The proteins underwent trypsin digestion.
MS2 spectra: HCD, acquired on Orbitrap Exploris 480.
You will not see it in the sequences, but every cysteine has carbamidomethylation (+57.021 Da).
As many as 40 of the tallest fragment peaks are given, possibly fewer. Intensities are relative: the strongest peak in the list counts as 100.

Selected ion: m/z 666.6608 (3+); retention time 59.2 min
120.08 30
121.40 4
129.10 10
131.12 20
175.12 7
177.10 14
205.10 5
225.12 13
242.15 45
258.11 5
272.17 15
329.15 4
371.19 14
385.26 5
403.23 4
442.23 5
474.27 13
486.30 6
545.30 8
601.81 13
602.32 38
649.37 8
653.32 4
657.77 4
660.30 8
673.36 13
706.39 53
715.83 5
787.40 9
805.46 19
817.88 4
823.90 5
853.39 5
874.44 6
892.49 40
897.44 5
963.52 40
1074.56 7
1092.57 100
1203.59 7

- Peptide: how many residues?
  19 residues.

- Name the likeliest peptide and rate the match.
  GFFNNIKDSTSNAGAAVER
Match probability: 99%
Next best: none

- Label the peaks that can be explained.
  m/z 175.12: y1
m/z 403.23: y3
m/z 474.27: y4
m/z 545.30: y5
m/z 602.32: y6
m/z 673.36: y7
m/z 787.40: y8
m/z 874.44: y9
m/z 653.32: y13^2
m/z 823.90: y16^2
m/z 897.44: y17^2
m/z 205.10: b2
m/z 177.10: a2
m/z 120.08: immonium F
Further peaks fit a co-eluting peptide: LQEASVGYTIPR/2 at m/z 667.36, with b2 242.15, y2 272.17, b3 371.19, y3 385.26, b4 442.23, y4 486.30, y6 706.39, y7 805.46, y8 892.49, y9 963.52, y10 1092.57